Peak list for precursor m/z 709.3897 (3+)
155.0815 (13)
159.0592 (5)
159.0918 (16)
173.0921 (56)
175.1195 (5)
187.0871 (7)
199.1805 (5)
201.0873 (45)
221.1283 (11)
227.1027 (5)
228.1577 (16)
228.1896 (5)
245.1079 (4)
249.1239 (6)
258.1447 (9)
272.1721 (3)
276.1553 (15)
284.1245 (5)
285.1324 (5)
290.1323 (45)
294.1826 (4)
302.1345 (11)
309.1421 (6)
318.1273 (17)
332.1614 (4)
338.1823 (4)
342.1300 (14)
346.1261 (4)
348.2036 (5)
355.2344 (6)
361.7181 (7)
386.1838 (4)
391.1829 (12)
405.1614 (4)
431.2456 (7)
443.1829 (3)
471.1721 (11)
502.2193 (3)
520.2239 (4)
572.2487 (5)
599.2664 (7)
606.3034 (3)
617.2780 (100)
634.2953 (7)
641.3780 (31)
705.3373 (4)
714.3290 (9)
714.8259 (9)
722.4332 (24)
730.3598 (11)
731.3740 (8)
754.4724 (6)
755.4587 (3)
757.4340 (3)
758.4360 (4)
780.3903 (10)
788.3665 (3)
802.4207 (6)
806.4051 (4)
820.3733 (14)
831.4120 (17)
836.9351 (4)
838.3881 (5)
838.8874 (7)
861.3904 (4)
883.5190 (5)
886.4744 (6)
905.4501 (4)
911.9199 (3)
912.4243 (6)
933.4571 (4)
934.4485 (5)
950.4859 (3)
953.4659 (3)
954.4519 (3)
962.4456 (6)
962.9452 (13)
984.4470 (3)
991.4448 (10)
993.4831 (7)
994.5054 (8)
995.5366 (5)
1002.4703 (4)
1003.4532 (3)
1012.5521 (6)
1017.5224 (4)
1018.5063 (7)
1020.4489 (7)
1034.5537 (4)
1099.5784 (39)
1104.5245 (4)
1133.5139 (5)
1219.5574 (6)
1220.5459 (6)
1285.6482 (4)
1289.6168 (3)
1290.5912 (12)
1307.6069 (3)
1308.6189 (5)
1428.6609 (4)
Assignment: LLQVLHADSGPC[+57.0215]LPHLLSR, probability 90%
Modified residues: carbamidomethylation on C12
Molecular formula: C94H156N28O26S
Error: +0.3 ppm
Share of listed intensity explained: 9%
Bonds covered: 8 of 18
Taxon: Equus caballus
Observed mass: 2125.147 Da
Order taken from the database: H6-G10, C12-L13, P14-S18
Fragment assignments:
* 175.1195 = y1
* 199.1805 = a2
* 355.2344 = b3
* 361.7181 = y6++
* 722.4332 = y6
* 780.3903 = y14++
* 836.9351 = y15++
* 886.4744 = y16++
* 950.4859 = y17++
* 995.5366 = y8
* 1017.5224 = b10-NH3
* 1034.5537 = b10
Likely co-fragmented peptide: AETFTFHADIC[+57.0215]TLPEDEK/3 at m/z 708.66, with b2 201.0873, y2 276.1553, b3 302.1345, y3 391.1829, y4 520.2239, y5 617.2780, y6 730.3598, y7 831.4120, y8 991.4448, b9 1020.4489, y9 1104.5245, y10 1219.5574, y11 1290.5912

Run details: The sample was obtained from Equus caballus. Conditions of this sample: material: seminal plasma. Proteins were digested with trypsin. Setup: Q Exactive HF, HCD.